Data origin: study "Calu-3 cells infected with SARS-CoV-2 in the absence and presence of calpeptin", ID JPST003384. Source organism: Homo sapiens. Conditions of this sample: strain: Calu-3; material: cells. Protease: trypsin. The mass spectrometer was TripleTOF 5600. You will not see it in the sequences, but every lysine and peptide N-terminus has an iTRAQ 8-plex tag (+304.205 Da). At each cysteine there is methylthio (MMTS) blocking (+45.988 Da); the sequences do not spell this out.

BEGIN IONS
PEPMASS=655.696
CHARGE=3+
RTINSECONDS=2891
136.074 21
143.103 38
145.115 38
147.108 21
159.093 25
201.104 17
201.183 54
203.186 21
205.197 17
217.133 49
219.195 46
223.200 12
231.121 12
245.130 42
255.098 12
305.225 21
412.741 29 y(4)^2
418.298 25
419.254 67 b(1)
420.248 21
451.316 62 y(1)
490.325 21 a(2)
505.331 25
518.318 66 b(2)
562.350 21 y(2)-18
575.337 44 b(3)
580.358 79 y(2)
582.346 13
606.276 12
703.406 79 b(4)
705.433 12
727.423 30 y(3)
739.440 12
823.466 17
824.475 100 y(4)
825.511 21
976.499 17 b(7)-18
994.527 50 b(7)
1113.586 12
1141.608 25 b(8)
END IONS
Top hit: NVGQFSGFPFEK 0.99
Modified residues: only the fixed ones
Molecular formula: C78[13C]14H137N21[15N]2O24
Backbone bonds with an ion: 9 of 11
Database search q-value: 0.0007
From protein: Protein DEK (DEK, P35659)
Position in protein: 126-137
Measured neutral mass: 1964.066 Da
Stretches of unproven order: F5-G7